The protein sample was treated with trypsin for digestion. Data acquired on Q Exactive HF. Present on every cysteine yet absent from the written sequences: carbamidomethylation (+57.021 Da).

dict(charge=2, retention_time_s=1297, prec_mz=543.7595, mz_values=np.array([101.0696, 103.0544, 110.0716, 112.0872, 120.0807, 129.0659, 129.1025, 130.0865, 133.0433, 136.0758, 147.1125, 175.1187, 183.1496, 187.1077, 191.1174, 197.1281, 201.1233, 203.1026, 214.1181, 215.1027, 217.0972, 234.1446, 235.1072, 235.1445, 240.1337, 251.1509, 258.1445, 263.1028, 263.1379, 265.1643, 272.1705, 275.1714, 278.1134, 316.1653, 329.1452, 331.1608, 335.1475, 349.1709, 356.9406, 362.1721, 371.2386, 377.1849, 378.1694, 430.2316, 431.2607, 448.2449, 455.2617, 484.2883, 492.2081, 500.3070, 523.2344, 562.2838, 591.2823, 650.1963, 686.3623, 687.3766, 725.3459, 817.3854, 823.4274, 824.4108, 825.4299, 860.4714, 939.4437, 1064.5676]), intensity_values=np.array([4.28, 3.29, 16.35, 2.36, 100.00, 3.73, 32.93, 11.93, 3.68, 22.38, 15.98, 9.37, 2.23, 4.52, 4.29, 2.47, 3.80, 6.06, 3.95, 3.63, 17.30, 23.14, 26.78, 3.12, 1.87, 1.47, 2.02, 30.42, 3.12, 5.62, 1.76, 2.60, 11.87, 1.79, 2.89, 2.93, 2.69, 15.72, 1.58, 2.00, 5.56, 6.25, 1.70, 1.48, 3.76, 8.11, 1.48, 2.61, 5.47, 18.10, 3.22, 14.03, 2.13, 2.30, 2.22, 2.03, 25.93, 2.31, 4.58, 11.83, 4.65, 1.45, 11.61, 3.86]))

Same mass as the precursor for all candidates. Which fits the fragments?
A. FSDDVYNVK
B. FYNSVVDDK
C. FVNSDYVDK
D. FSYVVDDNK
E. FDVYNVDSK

E (FDVYNVDSK). Matched b and y ions: 3 for A, 2 for B, 2 for C, 3 for D and 10 for E.

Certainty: very strong, 99%
Peak identities: 120.0807: immonium F, 129.1025: y1-18, 130.0865: y1-17, 136.0758: immonium Y, 147.1125: y1, 187.1077: internal DV-28, 214.1181: internal NV, 215.1027: internal DV, 234.1446: y2, 235.1072: a2, 235.1445: internal VY-28, 263.1028: b2, 263.1379: internal VY, 278.1134: internal YN, 329.1452: internal NVD, 331.1608: y3-18, 349.1709: y3, 362.1721: b3, 377.1849: internal VYN, 430.2316: y4-18, 448.2449: y4, 492.2081: internal DVYN, 562.2838: y5, 725.3459: y6, 824.4108: y7, 939.4437: y8